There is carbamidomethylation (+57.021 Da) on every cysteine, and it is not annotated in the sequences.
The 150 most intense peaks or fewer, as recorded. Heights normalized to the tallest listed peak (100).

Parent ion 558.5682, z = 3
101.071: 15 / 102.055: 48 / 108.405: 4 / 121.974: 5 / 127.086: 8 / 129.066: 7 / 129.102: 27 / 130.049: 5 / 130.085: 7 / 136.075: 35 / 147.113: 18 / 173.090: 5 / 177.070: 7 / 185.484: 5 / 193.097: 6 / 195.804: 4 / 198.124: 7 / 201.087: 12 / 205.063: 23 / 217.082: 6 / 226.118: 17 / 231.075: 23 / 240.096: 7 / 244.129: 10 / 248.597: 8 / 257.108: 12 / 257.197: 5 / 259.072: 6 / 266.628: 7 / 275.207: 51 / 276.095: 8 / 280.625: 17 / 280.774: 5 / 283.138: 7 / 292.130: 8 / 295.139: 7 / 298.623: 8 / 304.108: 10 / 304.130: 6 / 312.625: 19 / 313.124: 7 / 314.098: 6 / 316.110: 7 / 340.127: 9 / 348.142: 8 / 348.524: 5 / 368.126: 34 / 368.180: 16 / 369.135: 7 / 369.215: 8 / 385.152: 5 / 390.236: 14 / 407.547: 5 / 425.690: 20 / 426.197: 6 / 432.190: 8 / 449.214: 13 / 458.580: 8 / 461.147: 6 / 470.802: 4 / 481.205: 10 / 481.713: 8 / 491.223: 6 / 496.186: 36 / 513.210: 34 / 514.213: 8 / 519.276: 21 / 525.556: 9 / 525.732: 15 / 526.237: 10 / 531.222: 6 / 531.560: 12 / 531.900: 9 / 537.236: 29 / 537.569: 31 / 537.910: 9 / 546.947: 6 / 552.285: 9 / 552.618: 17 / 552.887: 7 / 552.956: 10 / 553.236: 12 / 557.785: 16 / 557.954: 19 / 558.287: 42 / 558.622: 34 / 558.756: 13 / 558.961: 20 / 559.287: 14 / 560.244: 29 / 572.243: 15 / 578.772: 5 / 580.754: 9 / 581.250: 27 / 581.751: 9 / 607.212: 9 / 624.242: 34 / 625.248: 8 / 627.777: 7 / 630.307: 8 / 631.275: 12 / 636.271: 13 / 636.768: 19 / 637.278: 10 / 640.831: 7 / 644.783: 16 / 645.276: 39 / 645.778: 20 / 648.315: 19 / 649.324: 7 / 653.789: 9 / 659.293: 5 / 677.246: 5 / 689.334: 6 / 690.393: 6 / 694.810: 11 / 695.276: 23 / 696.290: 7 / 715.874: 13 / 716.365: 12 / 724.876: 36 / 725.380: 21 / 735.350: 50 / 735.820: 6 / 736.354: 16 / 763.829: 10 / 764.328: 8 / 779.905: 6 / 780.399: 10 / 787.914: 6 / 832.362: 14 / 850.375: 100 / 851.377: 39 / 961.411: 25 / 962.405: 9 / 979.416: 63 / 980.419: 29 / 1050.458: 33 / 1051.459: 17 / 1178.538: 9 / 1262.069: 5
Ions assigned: y1 at 147.113 | y2 at 275.207 | y3 at 390.236 | y4 at 519.276 | y5 at 648.315 | y6 at 735.350 | y6²⁺ at 368.180 | y7 at 850.375 | y7²⁺ at 425.690 | y8 at 979.416 | y9 at 1050.458 | y9²⁺ at 525.732 | y11²⁺ at 653.789 | y13²⁺ at 763.829 | b2 at 205.063 | b3 at 368.126 | b4 at 496.186 | b5 at 624.242 | b6 at 695.276 | y1-H2O at 129.102 | y1-NH3 at 130.085 | y2-H2O at 257.197 | y5-H2O at 630.307 | y7-H2O at 832.362 | y8-H2O at 961.411 | y8-H2O²⁺ at 481.205 | y10-H2O²⁺ at 580.754 | y10-NH3²⁺ at 581.250 | y11-H2O²⁺ at 644.783 | y11-NH3²⁺ at 645.276 | b3-CH4SO at 304.130 | b5-CH4SO at 560.244 | b5-NH3 at 607.212 | a2 at 177.070 | a3 at 340.127 | precursor-CH4SO³⁺ at 537.236 | precursor-NH3³⁺ at 552.887 | int(AE-CO) at 173.090 | int(AE) at 201.087 | int(SE) at 217.082 | int(DK) at 244.129 | int(YQ) at 292.130 | int(EDSE) at 461.147 | int(YQQA) at 491.223 | immonium Q at 101.071 | immonium E at 102.055 | immonium Y at 136.075 | y9²⁺ 13C at 526.237 | precursor-CH4SO³⁺ 13C at 537.569 | y10-NH3²⁺ 13C at 581.751 | b5 13C at 625.248 | y11-NH3²⁺ 13C at 645.778 | y5 13C at 649.324 | y6 13C at 736.354 | y13²⁺ 13C at 764.328 | y7 13C at 851.377 | y8 13C at 980.419 | y9 13C at 1051.459
Hits:
* M[Oxidation]GYQQAEDSEEDKK (prob. 0.99)
Formula: C67H104N18O30S; Theoretical neutral mass: 1672.6886 Da; Error: -3.5 ppm; Explained intensity: 58%; Bond coverage: 13 of 13; Source protein: Palmdelphin (PALMD, Q9NP74); Order taken from the database: none

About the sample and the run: The sample derives from Homo sapiens. Precursor fragmentation: HCD.